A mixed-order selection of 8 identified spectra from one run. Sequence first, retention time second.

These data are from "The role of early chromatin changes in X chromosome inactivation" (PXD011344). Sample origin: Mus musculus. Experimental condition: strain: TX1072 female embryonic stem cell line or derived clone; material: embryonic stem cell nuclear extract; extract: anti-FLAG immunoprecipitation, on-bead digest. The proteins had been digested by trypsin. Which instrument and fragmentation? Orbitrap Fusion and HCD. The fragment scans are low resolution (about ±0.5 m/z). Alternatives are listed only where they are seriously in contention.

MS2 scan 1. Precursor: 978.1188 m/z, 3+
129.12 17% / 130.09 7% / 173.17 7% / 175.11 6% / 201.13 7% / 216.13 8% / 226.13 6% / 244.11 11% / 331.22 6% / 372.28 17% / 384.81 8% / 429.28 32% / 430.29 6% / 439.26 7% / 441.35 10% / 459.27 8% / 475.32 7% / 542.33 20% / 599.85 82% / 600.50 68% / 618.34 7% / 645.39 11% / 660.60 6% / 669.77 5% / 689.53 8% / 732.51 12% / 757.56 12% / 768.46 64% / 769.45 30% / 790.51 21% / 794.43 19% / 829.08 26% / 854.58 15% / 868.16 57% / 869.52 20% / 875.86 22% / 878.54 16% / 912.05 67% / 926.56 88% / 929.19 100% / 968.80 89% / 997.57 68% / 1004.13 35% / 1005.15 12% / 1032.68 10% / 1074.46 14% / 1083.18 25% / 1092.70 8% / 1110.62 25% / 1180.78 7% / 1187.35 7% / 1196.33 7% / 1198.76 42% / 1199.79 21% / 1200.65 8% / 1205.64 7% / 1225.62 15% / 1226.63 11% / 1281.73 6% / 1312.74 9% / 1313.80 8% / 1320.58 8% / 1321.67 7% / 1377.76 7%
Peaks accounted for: y3 372.28, y4 429.28, y5 542.33, y7 768.46, y7++ 384.81, y8 869.52, y9 926.56, y10 997.57, y11 1110.62, y12 1225.62, y18++ 929.19, y24+++ 868.16, b2 216.13, b3 331.22, b4 459.27, b5 645.39, b6 732.51, b10 1205.64, b11 1320.58, b12 1377.76, b12++ 689.53, b14++ 790.51, b15++ 854.58, b16++ 912.05, b17++ 968.80, b18++ 1004.13, b19++ 1032.68, b20++ 1083.18, b22++ 1196.33, y1-H2O 129.12, b4-H2O 441.35, b20-NH3++ or b20-H2O++ 1074.46, y4 M+1 430.29, y7 M+1 769.45, y12 M+1 1226.63, b11 M+1 1321.67
Assignment: SKDKWSTDQEDGSDQDLAGTPELGPQK
Probability: 99%
Other candidates: nothing close
Recorded at 33.3 min

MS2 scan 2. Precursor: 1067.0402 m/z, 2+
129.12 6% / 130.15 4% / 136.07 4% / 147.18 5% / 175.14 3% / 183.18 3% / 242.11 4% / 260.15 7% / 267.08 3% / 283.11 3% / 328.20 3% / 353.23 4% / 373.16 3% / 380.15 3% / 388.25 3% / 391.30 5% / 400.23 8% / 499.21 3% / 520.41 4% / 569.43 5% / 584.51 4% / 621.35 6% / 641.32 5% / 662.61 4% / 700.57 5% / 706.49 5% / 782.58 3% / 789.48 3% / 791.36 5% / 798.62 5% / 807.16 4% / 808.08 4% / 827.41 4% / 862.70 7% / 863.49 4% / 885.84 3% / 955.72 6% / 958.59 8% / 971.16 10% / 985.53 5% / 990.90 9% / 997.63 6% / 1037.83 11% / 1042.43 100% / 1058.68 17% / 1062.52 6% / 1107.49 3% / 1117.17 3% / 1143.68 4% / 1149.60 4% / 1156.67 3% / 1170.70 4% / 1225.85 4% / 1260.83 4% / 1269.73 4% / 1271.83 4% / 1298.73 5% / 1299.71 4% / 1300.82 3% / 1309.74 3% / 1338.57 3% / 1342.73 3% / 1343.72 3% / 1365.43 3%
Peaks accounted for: y1 147.18, y2 260.15, y3 391.30, y4 520.41, y5 621.35, y7 791.36, y8 862.70, b3 400.23, b5 641.32, b6 827.41, b9 1170.70, b10 1271.83, b11 1342.73, b2-H2O 267.08, b11 M+1 1343.72
Assignment: RQDQLWQQSTAGLTEMLK
Probability: 99%
Other candidates: nothing close
Recorded at 68.0 min

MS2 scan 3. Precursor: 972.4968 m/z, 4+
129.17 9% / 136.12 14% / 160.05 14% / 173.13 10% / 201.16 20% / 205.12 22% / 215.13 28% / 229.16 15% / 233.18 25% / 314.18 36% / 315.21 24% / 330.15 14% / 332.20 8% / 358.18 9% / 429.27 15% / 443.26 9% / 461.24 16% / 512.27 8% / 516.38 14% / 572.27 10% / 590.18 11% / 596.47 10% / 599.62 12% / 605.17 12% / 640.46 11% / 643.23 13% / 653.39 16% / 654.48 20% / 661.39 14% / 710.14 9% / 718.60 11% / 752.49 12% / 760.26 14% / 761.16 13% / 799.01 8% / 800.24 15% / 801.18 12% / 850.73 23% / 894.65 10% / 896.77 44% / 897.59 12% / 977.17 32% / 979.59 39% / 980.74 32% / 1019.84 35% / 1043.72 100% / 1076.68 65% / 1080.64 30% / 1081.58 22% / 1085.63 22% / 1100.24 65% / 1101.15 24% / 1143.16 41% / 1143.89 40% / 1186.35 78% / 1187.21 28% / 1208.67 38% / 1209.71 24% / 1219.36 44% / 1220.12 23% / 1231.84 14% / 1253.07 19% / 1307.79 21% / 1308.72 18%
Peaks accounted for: y3 315.21, y4 429.27, y5 516.38, y6 653.39, y7 752.49, y10 979.59, y11 1080.64, y12 1208.67, y13 1307.79, y13++ 654.48, y16++ 850.73, y29+++ 1019.84, y31+++ 1076.68, y32+++ 1100.24, y33+++ 1143.16, y34+++ 1186.35, y35+++ 1219.36, b2 233.18, b3 332.20, b4 461.24, b5 590.18, b6 661.39, b7 760.26, b17++ 894.65, y1-H2O 129.17, y2-NH3 201.16, b3-H2O 314.18, b4-H2O 443.26, b5-H2O 572.27, b21-H2O++ 1085.63, a2 205.12, b2-H2O or y4++ 215.13, y14++ or y21-H2O+++ 718.60, imm Y 136.12, y11 M+1 1081.58, y12 M+1 1209.71, y13 M+1 1308.72
Assignment: MTVEEAVAEGVIDRDTASSILTYQVQTGGIVHSNPAK
Probability: 99%
Other candidates: nothing close
Recorded at 84.8 min

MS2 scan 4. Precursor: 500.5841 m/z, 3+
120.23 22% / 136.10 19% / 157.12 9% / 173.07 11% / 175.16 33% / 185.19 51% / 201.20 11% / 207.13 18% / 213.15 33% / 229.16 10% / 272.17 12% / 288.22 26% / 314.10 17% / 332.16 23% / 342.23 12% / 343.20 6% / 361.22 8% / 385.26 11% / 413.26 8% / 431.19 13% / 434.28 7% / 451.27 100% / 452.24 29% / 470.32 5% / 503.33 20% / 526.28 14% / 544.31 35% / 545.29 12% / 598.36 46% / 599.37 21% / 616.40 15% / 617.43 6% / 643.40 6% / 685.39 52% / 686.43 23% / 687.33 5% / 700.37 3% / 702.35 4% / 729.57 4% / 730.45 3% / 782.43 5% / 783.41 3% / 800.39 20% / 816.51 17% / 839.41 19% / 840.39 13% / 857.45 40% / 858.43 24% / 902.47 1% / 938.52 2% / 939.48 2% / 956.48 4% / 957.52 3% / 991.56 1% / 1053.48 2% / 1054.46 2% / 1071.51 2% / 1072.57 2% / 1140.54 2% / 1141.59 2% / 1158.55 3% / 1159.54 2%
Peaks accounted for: y1 175.16, y2 288.22, y3 451.27, y4 598.36, y5 685.39, y6 800.39, y7 857.45, y8 956.48, y9 1071.51, y10 1158.55, b2 213.15, b3 342.23, b5 544.31, b6 643.40, b7 700.37, b9 902.47, y1-H2O 157.12, y3-NH3 434.28, y6-H2O 782.43, y7-H2O 839.41, y8-H2O 938.52, y10-H2O 1140.54, y10-NH3 1141.59, b5-H2O 526.28, a2 185.19, imm F 120.23, imm Y 136.10, y3 M+1 452.24, b5 M+1 545.29, y4 M+1 599.37, y5 M+1 686.43, y7-H2O M+1 840.39, y7 M+1 858.43, y8 M+1 957.52, y9 M+1 1072.57, y10 M+1 1159.54
Assignment: IVESDVGDSFYIR
Probability: 99%
Other candidates: nothing close
Recorded at 55.8 min

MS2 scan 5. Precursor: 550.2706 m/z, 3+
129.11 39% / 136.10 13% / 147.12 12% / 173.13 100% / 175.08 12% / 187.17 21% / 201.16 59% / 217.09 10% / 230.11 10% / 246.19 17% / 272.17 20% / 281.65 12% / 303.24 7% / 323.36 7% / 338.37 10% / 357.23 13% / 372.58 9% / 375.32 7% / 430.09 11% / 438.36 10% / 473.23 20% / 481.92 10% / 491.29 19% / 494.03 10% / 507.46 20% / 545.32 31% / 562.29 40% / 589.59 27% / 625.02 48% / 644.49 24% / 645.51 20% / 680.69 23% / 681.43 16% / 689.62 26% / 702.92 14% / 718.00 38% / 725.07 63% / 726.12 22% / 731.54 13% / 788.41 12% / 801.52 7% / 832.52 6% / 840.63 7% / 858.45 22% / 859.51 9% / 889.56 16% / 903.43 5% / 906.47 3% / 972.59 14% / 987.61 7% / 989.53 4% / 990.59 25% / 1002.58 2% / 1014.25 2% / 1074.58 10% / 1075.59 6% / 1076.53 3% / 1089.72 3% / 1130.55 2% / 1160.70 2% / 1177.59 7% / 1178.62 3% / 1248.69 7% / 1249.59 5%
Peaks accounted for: y1 147.12, y2 303.24, y4 473.23, y7 801.52, y8 858.45, y8++ 430.09, y9 987.61, y10 1074.58, y11 1177.59, y11++ 589.59, y12 1248.69, y12++ 625.02, y13++ 689.62, y14++ 725.07, b2 201.16, b3 272.17, y1-H2O 129.11, a2 173.13, y8 M+1 859.51, y10 M+1 1075.59, y11 M+1 1178.62, y12 M+1 1249.59
Assignment: SLAEACSEGDVNAVRK
Probability: 99%
Other candidates: nothing close
Recorded at 17.3 min

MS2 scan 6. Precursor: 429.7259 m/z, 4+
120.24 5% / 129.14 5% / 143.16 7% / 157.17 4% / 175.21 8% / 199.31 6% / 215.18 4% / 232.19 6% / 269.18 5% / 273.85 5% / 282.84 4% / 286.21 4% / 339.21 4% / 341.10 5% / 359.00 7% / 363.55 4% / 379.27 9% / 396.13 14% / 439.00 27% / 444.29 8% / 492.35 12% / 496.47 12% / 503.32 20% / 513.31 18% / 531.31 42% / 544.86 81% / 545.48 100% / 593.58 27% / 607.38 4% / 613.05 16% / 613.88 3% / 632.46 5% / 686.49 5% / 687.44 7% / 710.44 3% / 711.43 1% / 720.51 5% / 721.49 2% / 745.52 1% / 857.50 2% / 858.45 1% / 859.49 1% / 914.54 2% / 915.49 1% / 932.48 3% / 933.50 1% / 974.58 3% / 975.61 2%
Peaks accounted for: y1 175.21, y2 232.19, y3 379.27, y4 492.35, y5 607.38, y6 720.51, y7++ 439.00, y8++ 496.47, y9++ 544.86, y10++ 593.58, y10+++ 396.13, b2 286.21, b4 444.29, b5 531.31, b11++ 613.05, y1-H2O 157.17, y2-NH3 215.18, y8-NH3 974.58, b2-NH3 269.18, b3-H2O 339.21, b5-H2O 513.31, a5 503.32, imm F 120.24, y6 M+1 721.49, y8-NH3 M+1 975.61
Assignment: ERASSPPDRIDIFGR
Probability: 99%
Other candidates: nothing close
Recorded at 31.5 min

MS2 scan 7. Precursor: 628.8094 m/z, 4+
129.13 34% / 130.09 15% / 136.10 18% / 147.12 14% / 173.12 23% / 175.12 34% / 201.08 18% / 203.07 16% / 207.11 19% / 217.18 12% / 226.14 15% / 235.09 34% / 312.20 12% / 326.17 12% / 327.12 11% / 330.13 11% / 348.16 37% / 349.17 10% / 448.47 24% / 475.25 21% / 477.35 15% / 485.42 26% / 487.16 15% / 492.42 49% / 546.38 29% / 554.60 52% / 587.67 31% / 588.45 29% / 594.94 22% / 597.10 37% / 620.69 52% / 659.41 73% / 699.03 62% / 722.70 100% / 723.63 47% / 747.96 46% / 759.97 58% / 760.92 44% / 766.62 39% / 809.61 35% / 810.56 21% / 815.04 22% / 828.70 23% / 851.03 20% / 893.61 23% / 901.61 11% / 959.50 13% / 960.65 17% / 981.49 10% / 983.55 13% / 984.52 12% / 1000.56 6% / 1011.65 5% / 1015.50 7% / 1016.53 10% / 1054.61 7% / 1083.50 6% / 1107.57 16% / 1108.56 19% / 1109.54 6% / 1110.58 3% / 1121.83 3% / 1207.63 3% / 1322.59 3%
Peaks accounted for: y1 175.12, y2 312.20, y3 475.25, y4 546.38, y5 659.41, y7++ 448.47, y9 1107.57, y9++ 554.60, y13++ 766.62, y17++ 960.65, y19+++ 699.03, y20++ 1083.50, y20+++ 722.70, b2 235.09, b3 348.16, b10 981.49, b16++ 809.61, a2 207.11, b3-H2O or y5++ 330.13, imm Y 136.10
Assignment: M(ox)SIASSHGGHPLDVPDHVIAYHR
Probability: 99%
Other candidates: nothing close
Recorded at 19.5 min

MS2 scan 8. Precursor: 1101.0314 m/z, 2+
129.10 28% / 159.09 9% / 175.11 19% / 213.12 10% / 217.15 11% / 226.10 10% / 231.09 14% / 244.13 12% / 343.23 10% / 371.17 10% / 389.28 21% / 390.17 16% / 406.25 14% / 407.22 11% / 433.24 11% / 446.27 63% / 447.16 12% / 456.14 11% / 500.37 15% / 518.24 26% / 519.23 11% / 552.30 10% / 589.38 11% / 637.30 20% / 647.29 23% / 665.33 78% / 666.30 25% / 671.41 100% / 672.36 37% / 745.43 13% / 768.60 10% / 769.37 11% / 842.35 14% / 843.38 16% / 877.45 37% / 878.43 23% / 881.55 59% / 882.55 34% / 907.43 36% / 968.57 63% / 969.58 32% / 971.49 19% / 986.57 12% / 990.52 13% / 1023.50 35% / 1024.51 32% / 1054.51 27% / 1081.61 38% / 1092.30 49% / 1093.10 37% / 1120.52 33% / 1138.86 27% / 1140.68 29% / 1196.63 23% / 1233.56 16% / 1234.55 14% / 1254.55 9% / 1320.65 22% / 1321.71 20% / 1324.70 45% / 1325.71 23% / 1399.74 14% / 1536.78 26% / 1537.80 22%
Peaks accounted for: y1 175.11, y4 446.27, y6 671.41, y8 881.55, y9 968.57, y10 1081.61, y11 1196.63, y12 1324.70, y14 1536.78, y16++ 907.43, y17++ 971.49, b3 389.28, b4 518.24, b5 665.33, b7 877.45, b9 1120.52, b10 1233.56, b11 1320.65, y2-H2O 244.13, b3-H2O 371.17, b4-H2O 500.37, b5-H2O 647.29, b6-NH3 745.43, b12-H2O 1399.74, a5 637.30, precursor-H2O++ 1092.30, y4 M+1 447.16, b4 M+1 519.23, b5 M+1 666.30, y6 M+1 672.36, b7 M+1 878.43, y8 M+1 882.55, y9 M+1 969.58, b10 M+1 1234.55, b11 M+1 1321.71, y12 M+1 1325.71, y14 M+1 1537.80
Assignment: KMEEFPDQDISPLPQPSSR
Probability: 99%
Other candidates: nothing close
Recorded at 51.7 min